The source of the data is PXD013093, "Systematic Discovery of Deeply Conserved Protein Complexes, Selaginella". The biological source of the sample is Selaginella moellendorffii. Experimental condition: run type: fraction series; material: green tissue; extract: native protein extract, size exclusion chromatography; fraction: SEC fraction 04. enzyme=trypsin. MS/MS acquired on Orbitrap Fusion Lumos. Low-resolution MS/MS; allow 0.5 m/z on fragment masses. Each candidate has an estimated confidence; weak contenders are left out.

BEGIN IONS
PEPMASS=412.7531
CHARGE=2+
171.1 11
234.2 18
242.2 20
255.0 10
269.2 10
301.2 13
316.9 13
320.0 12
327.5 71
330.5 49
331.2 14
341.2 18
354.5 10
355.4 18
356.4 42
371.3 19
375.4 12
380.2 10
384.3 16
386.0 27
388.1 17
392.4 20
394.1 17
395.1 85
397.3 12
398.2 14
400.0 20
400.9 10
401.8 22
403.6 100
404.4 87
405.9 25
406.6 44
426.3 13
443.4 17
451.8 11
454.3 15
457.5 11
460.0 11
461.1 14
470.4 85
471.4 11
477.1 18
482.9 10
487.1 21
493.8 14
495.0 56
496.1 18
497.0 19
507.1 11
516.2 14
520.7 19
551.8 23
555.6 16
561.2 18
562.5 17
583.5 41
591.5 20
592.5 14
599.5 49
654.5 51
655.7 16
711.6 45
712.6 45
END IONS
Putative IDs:
- LGAIVHSK (99%)
Elemental formula: C37H65N11O10
Mass error: +0.1 ppm
Explained intensity: 30%
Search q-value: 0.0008
Neutral mass: 823.492 Da
Order not fixed by the main ion series: S7-K8
Peaks accounted for:
ion	m/z
b2	171.1
y2	234.2
b3	242.2
y7^2	356.4
y3	371.3
p-H2O^2	403.6
b5	454.3
y4	470.4
y4+i	471.4
y5	583.5
b6	591.5
y6	654.5
y6+i	655.7
y7	711.6